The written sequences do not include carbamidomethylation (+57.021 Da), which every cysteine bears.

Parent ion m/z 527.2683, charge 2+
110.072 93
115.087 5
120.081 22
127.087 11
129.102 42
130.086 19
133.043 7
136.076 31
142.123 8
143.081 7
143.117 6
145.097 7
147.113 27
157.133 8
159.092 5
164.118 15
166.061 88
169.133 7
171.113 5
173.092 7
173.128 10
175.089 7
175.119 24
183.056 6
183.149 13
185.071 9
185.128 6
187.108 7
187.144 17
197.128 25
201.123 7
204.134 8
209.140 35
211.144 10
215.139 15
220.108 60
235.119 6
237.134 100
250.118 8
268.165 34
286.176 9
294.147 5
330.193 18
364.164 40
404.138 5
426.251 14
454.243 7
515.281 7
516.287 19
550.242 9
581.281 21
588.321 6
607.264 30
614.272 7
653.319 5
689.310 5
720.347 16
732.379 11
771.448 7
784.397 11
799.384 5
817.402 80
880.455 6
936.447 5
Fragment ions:
- y1 +K, 147.113
- y2 +G, 204.134
- y3 +C, 364.164
- y4 +W, 550.242
- y5 +G, 607.264
- y6 +L, 720.347
- y7 +P, 817.402
- b2 +VH, 237.134
- y1-H2O, 129.102
- y1-NH3, 130.086
- y2-NH3, 187.108
- a2, 209.140
- internal PLG, 268.165
- internal GWC, 404.138
- internal PLGW, 454.243
- internal PLGWC, 614.272
- immonium H, 110.072
- immonium C(cam), 133.043
- immonium W, 159.092
Interpretation: VHPLGWCGK
Match probability: 99%
Calculated monoisotopic mass: 1052.5226 Da
Mass error: -0.5 ppm
Explained intensity: 49%
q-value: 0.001

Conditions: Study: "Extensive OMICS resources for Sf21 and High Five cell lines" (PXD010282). Organisms in this study: Spodoptera frugiperda and Trichoplusia ni. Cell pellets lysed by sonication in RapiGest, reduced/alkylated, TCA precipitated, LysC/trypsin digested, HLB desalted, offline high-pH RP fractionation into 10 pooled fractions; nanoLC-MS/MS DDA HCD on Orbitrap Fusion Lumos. The sample: strain: Sf21; material: cells; extract: tryptic peptides, high pH reversed-phase prefractionated; method: MaxQuant Andromeda peak list, HCD FTMS. The enzyme used for digestion was trypsin. Charge deconvolution was applied to those fragments whose charge was readable.